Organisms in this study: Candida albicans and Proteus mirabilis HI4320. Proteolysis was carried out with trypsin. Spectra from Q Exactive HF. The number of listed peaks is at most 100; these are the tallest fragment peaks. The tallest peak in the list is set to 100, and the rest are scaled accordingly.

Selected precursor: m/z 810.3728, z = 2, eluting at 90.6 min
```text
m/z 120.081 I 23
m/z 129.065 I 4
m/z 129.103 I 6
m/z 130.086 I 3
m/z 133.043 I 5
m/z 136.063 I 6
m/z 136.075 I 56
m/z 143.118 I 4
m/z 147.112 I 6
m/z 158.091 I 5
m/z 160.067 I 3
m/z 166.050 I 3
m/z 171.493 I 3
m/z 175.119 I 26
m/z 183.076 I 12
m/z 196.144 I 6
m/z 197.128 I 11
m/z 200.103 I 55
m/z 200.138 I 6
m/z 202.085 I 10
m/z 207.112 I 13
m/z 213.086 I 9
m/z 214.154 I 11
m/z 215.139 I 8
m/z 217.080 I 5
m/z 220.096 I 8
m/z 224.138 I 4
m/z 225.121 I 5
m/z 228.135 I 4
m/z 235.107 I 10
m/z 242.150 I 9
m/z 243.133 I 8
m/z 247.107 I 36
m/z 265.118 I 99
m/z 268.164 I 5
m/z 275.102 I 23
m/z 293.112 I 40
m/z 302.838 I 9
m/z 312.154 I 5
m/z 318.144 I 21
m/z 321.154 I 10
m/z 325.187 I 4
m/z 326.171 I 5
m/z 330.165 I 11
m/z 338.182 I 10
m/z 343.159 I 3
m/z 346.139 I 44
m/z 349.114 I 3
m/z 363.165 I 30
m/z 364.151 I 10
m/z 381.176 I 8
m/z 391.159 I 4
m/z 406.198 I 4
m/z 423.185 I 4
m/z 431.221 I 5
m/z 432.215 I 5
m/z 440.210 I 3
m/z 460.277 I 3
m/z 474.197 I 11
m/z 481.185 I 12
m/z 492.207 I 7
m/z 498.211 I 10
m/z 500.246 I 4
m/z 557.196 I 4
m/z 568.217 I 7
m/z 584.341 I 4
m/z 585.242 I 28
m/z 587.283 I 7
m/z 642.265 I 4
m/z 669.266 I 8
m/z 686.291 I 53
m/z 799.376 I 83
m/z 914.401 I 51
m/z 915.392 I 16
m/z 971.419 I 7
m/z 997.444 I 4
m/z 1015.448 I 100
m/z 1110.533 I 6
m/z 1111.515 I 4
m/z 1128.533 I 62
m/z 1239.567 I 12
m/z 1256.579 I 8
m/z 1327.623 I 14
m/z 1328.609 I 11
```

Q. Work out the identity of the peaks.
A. 133.04 -> imm. C(cam), 136.08 -> imm. Y, 158.09 -> y1-NH3, 175.12 -> y1, 197.13 -> internal LT-H2O, 200.10 -> internal AQ, 207.11 -> internal YA-CO, 214.15 -> internal QL-CO, 215.14 -> internal LT, 217.08 -> internal TD, 235.11 -> internal YA, 242.15 -> internal QL, 265.12 -> a2, 275.10 -> b2-H2O, 293.11 -> b2, 312.15 -> internal LTD-H2O, 321.15 -> y2-NH3, 330.17 -> internal LTD, 338.18 -> y2, 346.14 -> b3-H2O, 349.11 -> internal TSC(+57.02), 363.17 -> internal YAQ, 364.15 -> b3, 474.20 -> b4-H2O, 481.19 -> y3-NH3, 492.21 -> b4, 498.21 -> y3, 568.22 -> y4-NH3, 585.24 -> y4, 587.28 -> b5-H2O, 669.27 -> y5-NH3, 686.29 -> y5, 799.38 -> y6, 914.40 -> y7, 997.44 -> y8-H2O, 1015.45 -> y8, 1111.52 -> y9-NH3, 1128.53 -> y9, 1239.57 -> y10-NH3, 1256.58 -> y10, 1327.62 -> y11

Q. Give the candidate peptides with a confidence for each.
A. EYAQLTDITSC(+57.02)YR
Posterior probability: 99%